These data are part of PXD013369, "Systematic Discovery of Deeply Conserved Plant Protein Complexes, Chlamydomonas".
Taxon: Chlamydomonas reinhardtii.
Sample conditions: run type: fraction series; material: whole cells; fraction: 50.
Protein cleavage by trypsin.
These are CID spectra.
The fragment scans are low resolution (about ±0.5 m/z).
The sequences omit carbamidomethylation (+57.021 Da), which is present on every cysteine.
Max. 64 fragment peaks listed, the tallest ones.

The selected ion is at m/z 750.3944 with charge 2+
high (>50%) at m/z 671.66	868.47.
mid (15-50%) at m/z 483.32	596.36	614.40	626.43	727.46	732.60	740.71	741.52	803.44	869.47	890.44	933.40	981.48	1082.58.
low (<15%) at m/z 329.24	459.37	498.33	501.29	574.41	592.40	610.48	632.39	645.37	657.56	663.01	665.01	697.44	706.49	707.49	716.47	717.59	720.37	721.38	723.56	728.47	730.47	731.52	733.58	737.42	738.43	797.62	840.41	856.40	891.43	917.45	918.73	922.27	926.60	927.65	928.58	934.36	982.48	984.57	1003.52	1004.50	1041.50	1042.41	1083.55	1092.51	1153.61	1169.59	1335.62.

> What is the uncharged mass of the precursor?
Applying (m/z − 1.00728) × 2 yields 1498.774 Da.

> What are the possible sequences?
SAPQLLSSAADGAGVR
Estimated confidence: 99%

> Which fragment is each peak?
459.37: y5
574.41: y6
592.40: b6-H2O
610.48: b6
645.37: y7
671.66: y14++
697.44: b7
716.47: y8
717.59: y8 isotope
741.52: prec-H2O++
803.44: y9
890.44: y10
891.43: y10 isotope
926.60: b10
1003.52: y11
1004.50: y11 isotope
1041.50: b11
1042.41: b11 isotope
1169.59: b13

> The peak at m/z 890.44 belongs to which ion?
m/z: 890.44 | Ion: y10 | Description: the last 10 residues (SSAADGAGVR), charge 1+

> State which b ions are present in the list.
b6, b7, b10, b11 and b13.

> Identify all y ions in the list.
y5, y6, y7, y8, y9, y10, y11 and y14.

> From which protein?
RING-type E3 ubiquitin transferase (CHLRE_09g398350v5, A0A2K3DD15), residues 610 to 625.